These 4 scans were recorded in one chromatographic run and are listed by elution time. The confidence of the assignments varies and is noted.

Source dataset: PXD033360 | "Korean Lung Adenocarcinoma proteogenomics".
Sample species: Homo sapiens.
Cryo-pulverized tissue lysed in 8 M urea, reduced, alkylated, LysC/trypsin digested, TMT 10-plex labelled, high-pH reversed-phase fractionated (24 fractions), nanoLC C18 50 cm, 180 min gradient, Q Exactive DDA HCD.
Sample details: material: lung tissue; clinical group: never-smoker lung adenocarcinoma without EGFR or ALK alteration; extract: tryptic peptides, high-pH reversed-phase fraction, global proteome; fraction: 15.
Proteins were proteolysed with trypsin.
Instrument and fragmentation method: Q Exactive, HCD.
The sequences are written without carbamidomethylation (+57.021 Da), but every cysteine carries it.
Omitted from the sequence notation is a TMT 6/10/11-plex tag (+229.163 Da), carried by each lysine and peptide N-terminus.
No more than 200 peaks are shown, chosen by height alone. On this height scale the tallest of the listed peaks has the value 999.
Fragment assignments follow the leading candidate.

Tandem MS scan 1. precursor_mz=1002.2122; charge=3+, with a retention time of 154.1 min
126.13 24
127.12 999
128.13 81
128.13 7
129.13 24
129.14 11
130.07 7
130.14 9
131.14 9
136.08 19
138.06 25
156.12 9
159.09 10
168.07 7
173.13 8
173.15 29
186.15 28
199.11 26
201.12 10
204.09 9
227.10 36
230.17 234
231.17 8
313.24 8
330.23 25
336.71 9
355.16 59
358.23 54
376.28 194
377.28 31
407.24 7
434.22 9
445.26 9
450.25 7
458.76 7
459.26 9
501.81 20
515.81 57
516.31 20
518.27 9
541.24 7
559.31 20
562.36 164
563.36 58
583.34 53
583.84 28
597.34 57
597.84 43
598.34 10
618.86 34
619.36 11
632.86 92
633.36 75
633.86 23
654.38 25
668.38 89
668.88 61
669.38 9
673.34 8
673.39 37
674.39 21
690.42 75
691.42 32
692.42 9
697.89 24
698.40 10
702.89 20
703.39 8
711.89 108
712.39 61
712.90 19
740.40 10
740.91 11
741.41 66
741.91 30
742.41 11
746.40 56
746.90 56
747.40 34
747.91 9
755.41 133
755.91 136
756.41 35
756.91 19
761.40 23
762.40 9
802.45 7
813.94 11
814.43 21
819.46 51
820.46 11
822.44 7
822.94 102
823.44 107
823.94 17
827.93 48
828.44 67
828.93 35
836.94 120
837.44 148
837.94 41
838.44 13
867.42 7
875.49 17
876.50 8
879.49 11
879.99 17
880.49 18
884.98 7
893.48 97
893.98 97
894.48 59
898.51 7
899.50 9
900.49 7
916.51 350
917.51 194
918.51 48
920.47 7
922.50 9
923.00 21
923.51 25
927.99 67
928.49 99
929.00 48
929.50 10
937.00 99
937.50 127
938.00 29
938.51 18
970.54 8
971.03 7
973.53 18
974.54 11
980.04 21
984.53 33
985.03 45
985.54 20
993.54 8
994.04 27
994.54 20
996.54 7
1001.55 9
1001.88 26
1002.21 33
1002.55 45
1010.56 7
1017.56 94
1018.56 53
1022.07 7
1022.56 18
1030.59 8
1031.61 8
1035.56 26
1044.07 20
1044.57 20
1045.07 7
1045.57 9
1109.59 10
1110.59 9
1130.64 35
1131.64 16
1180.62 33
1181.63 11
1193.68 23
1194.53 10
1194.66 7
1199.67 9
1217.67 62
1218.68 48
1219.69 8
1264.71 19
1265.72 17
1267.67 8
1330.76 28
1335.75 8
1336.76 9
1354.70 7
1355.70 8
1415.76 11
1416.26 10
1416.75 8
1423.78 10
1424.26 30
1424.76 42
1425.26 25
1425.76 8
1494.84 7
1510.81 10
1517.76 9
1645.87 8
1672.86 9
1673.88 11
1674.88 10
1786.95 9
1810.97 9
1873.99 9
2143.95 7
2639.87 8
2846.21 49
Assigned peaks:
| m/z | ion |
|---|---|
| 376.28 | y1 +K |
| 562.36 | y2 +W |
| 690.42 | y3 +Q |
| 819.46 | y4 +E |
| 916.51 | y5 +P |
| 458.76 | y5++ |
| 1017.56 | y6 +T |
| 1130.64 | y7 +L |
| 1217.67 | y8 +S |
| 1330.76 | y9 +L |
| 358.23 | b1 +Q |
| 445.26 | b2 +S |
| 559.31 | b3 +N |
| 673.34 | b4 +N |
| 515.81 | b5++ +K |
| 1193.68 | b6 +Y |
| 597.34 | b6++ |
| 1264.71 | b7 +A |
| 632.86 | b7++ |
| 1335.75 | b8 +A |
| 668.38 | b8++ |
| 711.89 | b9++ +S |
| 755.41 | b10++ +S |
| 1672.86 | b11 +Y |
| 836.94 | b11++ |
| 893.48 | b12++ +L |
| 937.00 | b13++ +S |
| 993.54 | b14++ +L |
| 1044.07 | b15++ +T |
| 673.39 | y3-NH3 |
| 898.51 | y5-H2O |
| 450.25 | y5-NH3++ |
| 1199.67 | y8-H2O |
| 702.89 | b9-H2O++ |
| 746.40 | b10-H2O++ |
| 827.93 | b11-H2O++ |
| 828.44 | b11-NH3++ |
| 884.98 | b12-NH3++ |
| 927.99 | b13-H2O++ |
| 928.49 | b13-NH3++ |
| 984.53 | b14-H2O++ |
| 985.03 | b14-NH3++ |
| 1035.56 | b15-NH3++ |
| 330.23 | a1 |
| 173.13 | internal-LS-CO |
| 199.11 | internal-TP |
| 201.12 | internal-LS |
| 227.10 | internal-PE |
| 355.16 | internal-PEQ |
| 541.24 | internal-PEQW |
| 136.08 | immonium Y |
| 159.09 | immonium W |
| 230.17 | whole tag |
| 126.13 | reporter ion |
| 127.12 | reporter ion |
| 128.13 | reporter ion |
| 128.13 | reporter ion |
| 129.13 | reporter ion |
| 129.14 | reporter ion |
| 130.14 | reporter ion |
| 131.14 | reporter ion |
| 231.17 | whole tag 13C |
| 377.28 | y1 13C |
| 459.26 | y5++ 13C |
| 516.31 | b5++ 13C |
| 563.36 | y2 13C |
| 597.84 | b6++ 13C |
| 598.34 | b6++ 13C2 |
| 633.36 | b7++ 13C |
| 633.86 | b7++ 13C2 |
| 668.88 | b8++ 13C |
| 669.38 | b8++ 13C2 |
| 674.39 | y3-NH3 13C |
| 691.42 | y3 13C |
| 692.42 | y3 13C2 |
| 703.39 | b9-H2O++ 13C |
| 712.39 | b9++ 13C |
| 712.90 | b9++ 13C2 |
| 746.90 | b10-H2O++ 13C |
| 747.40 | b10-H2O++ 13C2 |
| 747.91 | b10-H2O++ 13C3 |
| 755.91 | b10++ 13C |
| 756.41 | b10++ 13C2 |
| 756.91 | b10++ 13C3 |
| 820.46 | y4 13C |
| 828.93 | b11-NH3++ 13C |
| 837.44 | b11++ 13C |
| 837.94 | b11++ 13C2 |
| 838.44 | b11++ 13C3 |
| 893.98 | b12++ 13C |
| 894.48 | b12++ 13C2 |
| 917.51 | y5 13C |
| 918.51 | y5 13C2 |
| 929.00 | b13-NH3++ 13C |
| 929.50 | b13-NH3++ 13C2 |
| 937.50 | b13++ 13C |
| 938.00 | b13++ 13C2 |
| 938.51 | b13++ 13C3 |
| 985.54 | b14-NH3++ 13C |
| 994.04 | b14++ 13C |
| 994.54 | b14++ 13C2 |
| 1018.56 | y6 13C |
| 1044.57 | b15++ 13C |
| 1045.07 | b15++ 13C2 |
| 1045.57 | b15++ 13C3 |
| 1131.64 | y7 13C |
| 1218.68 | y8 13C |
| 1219.69 | y8 13C2 |
| 1265.72 | b7 13C |
| 1336.76 | b8 13C |
Matches:
#1 QSNNKYAASSYLSLTPEQWK as its M+2 isotope: 99%
Elemental formula: C127[13C]12H215N30[15N]3O40
Backbone bonds with an ion: 19 of 19
Neutral mass: 3003.615 Da (M+2 peak)

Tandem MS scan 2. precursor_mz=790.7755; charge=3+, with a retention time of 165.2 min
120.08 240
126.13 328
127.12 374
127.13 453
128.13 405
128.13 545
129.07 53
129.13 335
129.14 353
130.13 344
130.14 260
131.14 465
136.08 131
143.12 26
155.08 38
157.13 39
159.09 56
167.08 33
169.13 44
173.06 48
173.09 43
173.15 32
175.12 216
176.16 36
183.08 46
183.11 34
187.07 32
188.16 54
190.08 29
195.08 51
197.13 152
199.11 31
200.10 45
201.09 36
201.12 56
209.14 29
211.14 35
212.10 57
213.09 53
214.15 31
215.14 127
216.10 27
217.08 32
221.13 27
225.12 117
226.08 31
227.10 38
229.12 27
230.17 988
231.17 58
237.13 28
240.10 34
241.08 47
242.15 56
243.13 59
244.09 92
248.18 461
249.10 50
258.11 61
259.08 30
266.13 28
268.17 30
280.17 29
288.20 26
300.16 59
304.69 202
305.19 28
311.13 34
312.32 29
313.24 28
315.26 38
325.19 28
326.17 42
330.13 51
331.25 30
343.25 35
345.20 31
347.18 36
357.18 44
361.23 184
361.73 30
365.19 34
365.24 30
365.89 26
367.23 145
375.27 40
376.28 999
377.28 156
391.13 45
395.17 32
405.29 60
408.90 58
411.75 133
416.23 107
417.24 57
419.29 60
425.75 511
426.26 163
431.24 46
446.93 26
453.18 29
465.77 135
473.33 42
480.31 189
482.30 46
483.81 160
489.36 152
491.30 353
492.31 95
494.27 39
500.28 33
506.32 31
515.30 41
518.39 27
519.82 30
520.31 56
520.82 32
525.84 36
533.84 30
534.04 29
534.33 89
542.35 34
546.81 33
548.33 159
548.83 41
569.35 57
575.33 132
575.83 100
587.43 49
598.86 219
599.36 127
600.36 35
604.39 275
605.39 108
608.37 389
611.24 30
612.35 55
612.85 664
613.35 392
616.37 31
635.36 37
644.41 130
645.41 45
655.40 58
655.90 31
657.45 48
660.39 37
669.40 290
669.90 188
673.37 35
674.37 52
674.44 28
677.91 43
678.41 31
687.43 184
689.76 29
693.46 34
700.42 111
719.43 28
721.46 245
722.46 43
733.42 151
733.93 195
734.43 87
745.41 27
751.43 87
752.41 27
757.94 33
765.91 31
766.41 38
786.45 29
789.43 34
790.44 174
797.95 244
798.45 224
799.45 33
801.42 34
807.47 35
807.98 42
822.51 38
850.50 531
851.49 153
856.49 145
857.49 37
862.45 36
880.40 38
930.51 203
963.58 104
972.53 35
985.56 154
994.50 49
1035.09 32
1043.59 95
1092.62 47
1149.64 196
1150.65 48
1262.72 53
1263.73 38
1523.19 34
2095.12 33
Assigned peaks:
| m/z | ion |
|---|---|
| 376.28 | y1 +K |
| 491.30 | y2 +D |
| 604.39 | y3 +I |
| 751.43 | y4 +M(ox) |
| 994.50 | y6 +DQ |
| 367.23 | b1 +H |
| 480.31 | b2 +L |
| 608.37 | b3 +Q |
| 304.69 | b3++ |
| 721.46 | b4 +I |
| 361.23 | b4++ |
| 850.50 | b5 +E |
| 425.75 | b5++ |
| 963.58 | b6 +I |
| 482.30 | b6++ |
| 1092.62 | b7 +E |
| 546.81 | b7++ |
| 1149.64 | b8 +G |
| 575.33 | b8++ |
| 1262.72 | b9 +L |
| 687.43 | y4-CH4SO |
| 862.45 | y5-NH3 |
| 431.24 | y5-H2O++ |
| 930.51 | y6-CH4SO |
| 1043.59 | y7-CH4SO |
| 693.46 | a4 |
| 822.51 | a5 |
| 790.44 | p+++ |
| 300.16 | internal-IEG |
| 357.18 | internal-IDQ |
| 391.13 | internal-DQM(ox) |
| 230.17 | whole tag |
| 126.13 | reporter ion |
| 127.12 | reporter ion |
| 127.13 | reporter ion |
| 128.13 | reporter ion |
| 128.13 | reporter ion |
| 129.13 | reporter ion |
| 129.14 | reporter ion |
| 130.13 | reporter ion |
| 130.14 | reporter ion |
| 131.14 | reporter ion |
| 231.17 | whole tag 13C |
| 305.19 | b3++ 13C |
| 361.73 | b4++ 13C |
| 377.28 | y1 13C |
| 426.26 | b5++ 13C |
| 492.31 | y2 13C |
| 575.83 | b8++ 13C |
| 605.39 | y3 13C |
| 722.46 | b4 13C |
| 1150.65 | b8 13C |
| 1263.73 | b9 13C |
Matches:
#1 HLQIEIEGLIDQM(ox)IDK as its M+1 isotope: 99%
Elemental formula: C99[13C]8H179N23[15N]2O32S
Backbone bonds with an ion: 14 of 15
Protein's organism: Homo sapiens
Neutral mass: 2369.305 Da (M+1 peak)

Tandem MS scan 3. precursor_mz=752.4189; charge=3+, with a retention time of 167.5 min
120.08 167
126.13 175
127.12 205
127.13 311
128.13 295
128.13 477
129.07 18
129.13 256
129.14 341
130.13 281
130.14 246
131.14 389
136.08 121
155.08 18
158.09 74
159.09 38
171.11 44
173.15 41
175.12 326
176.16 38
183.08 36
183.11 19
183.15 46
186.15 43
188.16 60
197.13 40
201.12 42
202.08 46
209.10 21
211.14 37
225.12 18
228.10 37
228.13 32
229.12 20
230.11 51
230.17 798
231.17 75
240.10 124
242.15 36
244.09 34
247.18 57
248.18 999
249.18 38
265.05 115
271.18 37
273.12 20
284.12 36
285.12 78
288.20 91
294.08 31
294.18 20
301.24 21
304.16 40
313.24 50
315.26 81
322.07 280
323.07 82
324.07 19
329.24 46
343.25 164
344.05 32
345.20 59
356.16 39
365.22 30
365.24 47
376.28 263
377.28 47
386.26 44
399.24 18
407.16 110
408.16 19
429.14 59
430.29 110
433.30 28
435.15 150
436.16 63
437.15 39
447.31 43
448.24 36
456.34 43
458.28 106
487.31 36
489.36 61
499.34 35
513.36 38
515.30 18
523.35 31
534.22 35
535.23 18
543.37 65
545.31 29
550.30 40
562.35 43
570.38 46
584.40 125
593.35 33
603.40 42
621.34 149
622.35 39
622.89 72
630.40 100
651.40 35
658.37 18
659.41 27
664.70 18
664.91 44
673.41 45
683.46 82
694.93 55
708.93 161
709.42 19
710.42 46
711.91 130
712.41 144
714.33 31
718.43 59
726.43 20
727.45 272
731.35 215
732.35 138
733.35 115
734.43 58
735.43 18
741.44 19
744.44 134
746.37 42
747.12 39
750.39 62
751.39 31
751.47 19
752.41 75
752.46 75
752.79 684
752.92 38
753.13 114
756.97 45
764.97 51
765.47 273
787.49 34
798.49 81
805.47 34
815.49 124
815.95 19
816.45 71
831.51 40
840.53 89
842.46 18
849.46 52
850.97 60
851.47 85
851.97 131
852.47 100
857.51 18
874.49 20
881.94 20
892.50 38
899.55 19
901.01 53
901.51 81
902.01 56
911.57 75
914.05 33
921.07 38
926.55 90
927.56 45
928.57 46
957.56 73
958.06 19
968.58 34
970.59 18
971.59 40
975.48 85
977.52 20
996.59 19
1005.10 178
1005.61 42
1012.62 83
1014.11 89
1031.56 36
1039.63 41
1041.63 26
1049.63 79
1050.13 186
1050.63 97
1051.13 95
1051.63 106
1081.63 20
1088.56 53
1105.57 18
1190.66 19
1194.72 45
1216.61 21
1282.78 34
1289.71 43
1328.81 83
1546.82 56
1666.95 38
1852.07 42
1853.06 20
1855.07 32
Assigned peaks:
| m/z | ion |
|---|---|
| 175.12 | y1 +R |
| 304.16 | y2 +E |
| 746.37 | y6 |
| 975.48 | y8 +TQ |
| 1088.56 | y9 +L |
| 1216.61 | y10 +Q |
| 343.25 | b1 +I |
| 456.34 | b2 +I |
| 513.36 | b3 +G |
| 584.40 | b4 +A |
| 683.46 | b5 +V |
| 798.49 | b6 +D |
| 926.55 | b7 +Q |
| 1039.63 | b8 +I |
| 158.09 | y1-NH3 |
| 315.26 | a1 |
| 230.17 | whole tag |
| 126.13 | reporter ion |
| 127.12 | reporter ion |
| 127.13 | reporter ion |
| 128.13 | reporter ion |
| 128.13 | reporter ion |
| 129.13 | reporter ion |
| 129.14 | reporter ion |
| 130.13 | reporter ion |
| 130.14 | reporter ion |
| 131.14 | reporter ion |
| 231.17 | whole tag 13C |
| 927.56 | b7 13C |
| 928.57 | b7 13C2 |
Matches:
#1 IIGAVDQIQLTQAQ(deam)LEER: 80%
#2 anything else: 20%
Neutral mass: 2254.235 Da

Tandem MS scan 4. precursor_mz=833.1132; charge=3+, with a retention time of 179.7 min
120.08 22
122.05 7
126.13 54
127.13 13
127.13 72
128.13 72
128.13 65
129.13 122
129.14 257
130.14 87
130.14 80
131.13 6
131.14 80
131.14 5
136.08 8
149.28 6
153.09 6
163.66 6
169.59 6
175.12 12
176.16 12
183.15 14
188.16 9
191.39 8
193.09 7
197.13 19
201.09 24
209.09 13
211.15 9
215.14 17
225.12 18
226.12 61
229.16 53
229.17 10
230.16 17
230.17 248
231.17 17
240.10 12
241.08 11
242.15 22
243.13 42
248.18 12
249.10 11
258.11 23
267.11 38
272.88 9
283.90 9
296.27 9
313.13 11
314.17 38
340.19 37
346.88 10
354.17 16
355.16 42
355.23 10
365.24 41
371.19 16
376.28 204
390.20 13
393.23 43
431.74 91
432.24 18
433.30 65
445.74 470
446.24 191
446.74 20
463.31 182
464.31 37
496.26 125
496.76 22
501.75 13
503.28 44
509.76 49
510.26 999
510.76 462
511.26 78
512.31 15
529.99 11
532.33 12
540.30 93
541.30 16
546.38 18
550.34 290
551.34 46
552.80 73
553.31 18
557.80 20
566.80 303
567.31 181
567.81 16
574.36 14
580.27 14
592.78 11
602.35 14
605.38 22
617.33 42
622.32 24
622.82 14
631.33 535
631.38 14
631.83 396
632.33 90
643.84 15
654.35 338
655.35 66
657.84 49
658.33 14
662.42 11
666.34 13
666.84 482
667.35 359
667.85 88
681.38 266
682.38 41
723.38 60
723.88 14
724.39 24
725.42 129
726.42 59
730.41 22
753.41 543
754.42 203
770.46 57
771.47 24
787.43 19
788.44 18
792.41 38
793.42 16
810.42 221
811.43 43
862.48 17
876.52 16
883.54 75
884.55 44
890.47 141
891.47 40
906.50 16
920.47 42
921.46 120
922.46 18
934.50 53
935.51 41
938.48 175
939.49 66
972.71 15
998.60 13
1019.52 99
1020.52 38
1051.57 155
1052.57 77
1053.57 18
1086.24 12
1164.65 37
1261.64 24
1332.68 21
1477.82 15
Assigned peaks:
| m/z | ion |
|---|---|
| 376.28 | y1 +K |
| 463.31 | y2 +S |
| 550.34 | y3 +S |
| 681.38 | y4 +M |
| 810.42 | y5 +E |
| 938.48 | y6 +Q |
| 1051.57 | y7 +L |
| 1164.65 | y8 +L |
| 1477.82 | y11 +LEA |
| 393.23 | b1 +Y |
| 540.30 | b2 +F |
| 654.35 | b3 +N |
| 753.41 | b4 +V |
| 890.47 | b5 +H |
| 445.74 | b5++ |
| 1019.52 | b6 +E |
| 510.26 | b6++ |
| 566.80 | b7++ +L |
| 1261.64 | b8 +E |
| 631.33 | b8++ |
| 1332.68 | b9 +A |
| 666.84 | b9++ |
| 723.38 | b10++ +L |
| 532.33 | y3-H2O |
| 792.41 | y5-H2O |
| 920.47 | y6-H2O |
| 921.46 | y6-NH3 |
| 501.75 | b6-NH3++ |
| 557.80 | b7-H2O++ |
| 622.32 | b8-H2O++ |
| 657.84 | b9-H2O++ |
| 365.24 | a1 |
| 512.31 | a2 |
| 725.42 | a4 |
| 862.48 | a5 |
| 201.09 | internal-EA |
| 215.14 | internal-EL-CO |
| 225.12 | internal-EL-H2O |
| 240.10 | internal-QE-H2O |
| 242.15 | internal-LQ |
| 243.13 | internal-EL |
| 249.10 | internal-HE-H2O |
| 258.11 | internal-QE |
| 267.11 | internal-HE |
| 314.17 | internal-LEA |
| 355.23 | internal-LLQ |
| 371.19 | internal-LQE |
| 120.08 | immonium F |
| 136.08 | immonium Y |
| 230.17 | whole tag |
| 126.13 | reporter ion |
| 127.13 | reporter ion |
| 127.13 | reporter ion |
| 128.13 | reporter ion |
| 128.13 | reporter ion |
| 129.13 | reporter ion |
| 129.14 | reporter ion |
| 130.14 | reporter ion |
| 130.14 | reporter ion |
| 131.13 | reporter ion |
| 131.14 | reporter ion |
| 131.14 | reporter ion |
| 231.17 | whole tag 13C |
| 446.24 | b5++ 13C |
| 446.74 | b5++ 13C2 |
| 464.31 | y2 13C |
| 510.76 | b6++ 13C |
| 511.26 | b6++ 13C2 |
| 541.30 | b2 13C |
| 551.34 | y3 13C |
| 567.31 | b7++ 13C |
| 567.81 | b7++ 13C2 |
| 622.82 | b8-H2O++ 13C |
| 631.83 | b8++ 13C |
| 632.33 | b8++ 13C2 |
| 655.35 | b3 13C |
| 667.35 | b9++ 13C |
| 667.85 | b9++ 13C2 |
| 682.38 | y4 13C |
| 723.88 | b10++ 13C |
| 724.39 | b10++ 13C2 |
| 726.42 | a4 13C |
| 754.42 | b4 13C |
| 793.42 | y5-H2O 13C |
| 811.43 | y5 13C |
| 891.47 | b5 13C |
| 922.46 | y6-NH3 13C |
| 939.49 | y6 13C |
| 1020.52 | b6 13C |
| 1052.57 | y7 13C |
| 1053.57 | y7 13C2 |
Matches:
#1 YFNVHELEALLQEMSSK as its M+1 isotope: 99%
Elemental formula: C107[13C]8H180N24[15N]2O33S
Backbone bonds with an ion: 16 of 16
Protein's organism: Homo sapiens
Neutral mass: 2496.318 Da (M+1 peak)